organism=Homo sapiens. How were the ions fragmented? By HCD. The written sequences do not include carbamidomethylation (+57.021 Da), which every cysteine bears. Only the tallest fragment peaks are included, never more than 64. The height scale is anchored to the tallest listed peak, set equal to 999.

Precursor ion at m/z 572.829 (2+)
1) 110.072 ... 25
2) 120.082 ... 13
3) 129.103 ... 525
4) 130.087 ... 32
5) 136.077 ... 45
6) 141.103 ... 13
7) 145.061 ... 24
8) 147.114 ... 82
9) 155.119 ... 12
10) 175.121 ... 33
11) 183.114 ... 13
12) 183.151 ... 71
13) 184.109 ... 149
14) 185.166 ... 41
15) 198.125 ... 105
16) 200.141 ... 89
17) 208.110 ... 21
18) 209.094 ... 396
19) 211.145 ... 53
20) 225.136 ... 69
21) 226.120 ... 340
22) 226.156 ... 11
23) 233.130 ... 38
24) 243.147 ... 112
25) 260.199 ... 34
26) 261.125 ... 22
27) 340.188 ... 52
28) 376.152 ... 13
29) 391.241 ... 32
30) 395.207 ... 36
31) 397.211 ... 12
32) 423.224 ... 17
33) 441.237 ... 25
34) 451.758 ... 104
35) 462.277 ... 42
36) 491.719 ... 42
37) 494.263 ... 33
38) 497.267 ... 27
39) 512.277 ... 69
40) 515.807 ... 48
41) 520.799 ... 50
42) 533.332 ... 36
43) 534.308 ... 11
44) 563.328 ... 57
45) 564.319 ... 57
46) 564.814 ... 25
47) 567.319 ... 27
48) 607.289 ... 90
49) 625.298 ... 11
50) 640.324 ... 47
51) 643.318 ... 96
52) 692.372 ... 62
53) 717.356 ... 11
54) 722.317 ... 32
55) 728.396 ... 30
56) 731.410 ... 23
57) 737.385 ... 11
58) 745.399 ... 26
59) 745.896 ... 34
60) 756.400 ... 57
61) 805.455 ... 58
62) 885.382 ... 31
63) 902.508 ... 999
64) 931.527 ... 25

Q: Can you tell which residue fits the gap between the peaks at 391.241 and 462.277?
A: The interval measures 71.036 and matches alanine (A), residue mass 71.037.

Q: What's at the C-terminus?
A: Lysine, written K.

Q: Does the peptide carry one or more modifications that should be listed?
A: No.

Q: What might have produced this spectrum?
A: NKPLETAMLK (high, 99%)

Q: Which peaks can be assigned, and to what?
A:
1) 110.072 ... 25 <none>
2) 120.082 ... 13 <none>
3) 129.103 ... 525 <y1-H2O+>
4) 130.087 ... 32 <y1-NH3+>
5) 136.077 ... 45 <none>
6) 141.103 ... 13 <none>
7) 145.061 ... 24 <none>
8) 147.114 ... 82 <y1+>
9) 155.119 ... 12 <none>
10) 175.121 ... 33 <none>
11) 183.114 ... 13 <none>
12) 183.151 ... 71 <int. PL-CO>
13) 184.109 ... 149 <none>
14) 185.166 ... 41 <none>
15) 198.125 ... 105 <none>
16) 200.141 ... 89 <none>
17) 208.110 ... 21 <none>
18) 209.094 ... 396 <none>
19) 211.145 ... 53 <int. PL>
20) 225.136 ... 69 <b2-H2O+>
21) 226.120 ... 340 <b2-NH3+>
22) 226.156 ... 11 <int. KP>
23) 233.130 ... 38 <none>
24) 243.147 ... 112 <b2+>
25) 260.199 ... 34 <y2+>
26) 261.125 ... 22 <none>
27) 340.188 ... 52 <int. PLE>
28) 376.152 ... 13 <none>
29) 391.241 ... 32 <y3+>
30) 395.207 ... 36 <none>
31) 397.211 ... 12 <none>
32) 423.224 ... 17 <none>
33) 441.237 ... 25 <int. PLET>
34) 451.758 ... 104 <y8++>
35) 462.277 ... 42 <y4+>
36) 491.719 ... 42 <none>
37) 494.263 ... 33 <none>
38) 497.267 ... 27 <none>
39) 512.277 ... 69 <int. PLETA>
40) 515.807 ... 48 <y9++>
41) 520.799 ... 50 <none>
42) 533.332 ... 36 <none>
43) 534.308 ... 11 <none>
44) 563.328 ... 57 <y5+>
45) 564.319 ... 57 <precursor-NH3++>
46) 564.814 ... 25 <none>
47) 567.319 ... 27 <none>
48) 607.289 ... 90 <none>
49) 625.298 ... 11 <none>
50) 640.324 ... 47 <none>
51) 643.318 ... 96 <int. PLETAM>
52) 692.372 ... 62 <y6+>
53) 717.356 ... 11 <none>
54) 722.317 ... 32 <none>
55) 728.396 ... 30 <none>
56) 731.410 ... 23 <none>
57) 737.385 ... 11 <b7-NH3+>
58) 745.399 ... 26 <none>
59) 745.896 ... 34 <none>
60) 756.400 ... 57 <none>
61) 805.455 ... 58 <y7+>
62) 885.382 ... 31 <none>
63) 902.508 ... 999 <y8+>
64) 931.527 ... 25 <none>

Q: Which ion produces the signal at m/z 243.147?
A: The ion observed at m/z 243.147 is b2+. It represents the first 2 residues (NK), charge 1+.

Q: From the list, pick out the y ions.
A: y1, y2, y3, y4, y5, y6, y7, y8 and y9.

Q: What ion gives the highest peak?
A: The annotation at m/z 902.508 is y8+, which stands for the last 8 residues (PLETAMLK), charge 1+.